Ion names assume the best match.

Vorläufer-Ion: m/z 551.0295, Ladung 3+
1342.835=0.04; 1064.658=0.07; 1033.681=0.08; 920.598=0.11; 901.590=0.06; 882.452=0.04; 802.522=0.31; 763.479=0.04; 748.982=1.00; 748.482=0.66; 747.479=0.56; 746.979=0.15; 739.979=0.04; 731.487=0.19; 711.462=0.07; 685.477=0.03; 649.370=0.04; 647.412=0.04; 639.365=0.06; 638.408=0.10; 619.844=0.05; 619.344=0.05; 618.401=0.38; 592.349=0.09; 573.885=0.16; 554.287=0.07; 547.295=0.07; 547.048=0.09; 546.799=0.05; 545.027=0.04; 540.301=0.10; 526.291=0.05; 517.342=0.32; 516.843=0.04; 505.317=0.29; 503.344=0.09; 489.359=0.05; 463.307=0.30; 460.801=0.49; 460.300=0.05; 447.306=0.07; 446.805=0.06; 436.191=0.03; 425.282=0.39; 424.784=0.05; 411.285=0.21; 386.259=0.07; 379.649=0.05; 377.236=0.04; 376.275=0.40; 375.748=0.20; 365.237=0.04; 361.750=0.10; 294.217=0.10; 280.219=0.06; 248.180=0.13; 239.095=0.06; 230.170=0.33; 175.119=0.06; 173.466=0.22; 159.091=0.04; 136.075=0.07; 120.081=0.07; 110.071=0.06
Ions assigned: 376.28 -> y1 +K[+229.1629], 505.32 -> y2 +E, 618.40 -> y3 +L, 731.49 -> y4 +I, 802.52 -> y5 +A, 901.59 -> y6 +V, 1064.66 -> y7 +Y, 294.22 -> b1 2+ +[+229.1629]-K[+229.1629], 375.75 -> b2 2+ +Y, 425.28 -> b3 2+ +V, 920.60 -> b4 +A, 460.80 -> b4 2+, 1033.68 -> b5 +I, 517.34 -> b5 2+, 573.89 -> b6 2+ +L, 638.41 -> b7 2+ +E, 545.03 -> precursor-H2O 3+, 136.08 -> Y immonium, 230.17 -> tag ion
ID: [+229.1629]-K[+229.1629]YVAILEK[+229.1629]
Confidence: secure, 99%
Formula: C70[13C]12H138N13[15N]3O18 | Calculated monoisotopic mass: 1650.0689 Da | Precursor error: -1.3 ppm | Bond coverage: 7 of 7 | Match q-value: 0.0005 | Species: Chaetomium thermophilum

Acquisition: The sample derives from Thermochaetoides thermophila. The sample: strain: CGMCC 3.17990; material: mycelium; medium: CCM medium; time: 3 days growth; temperature: 30, 50 and 55 °C mixed in one TMT set; fraction: 5. Proteolysis was carried out with trypsin. Fragmentation by HCD; spectra measured on Q Exactive Plus.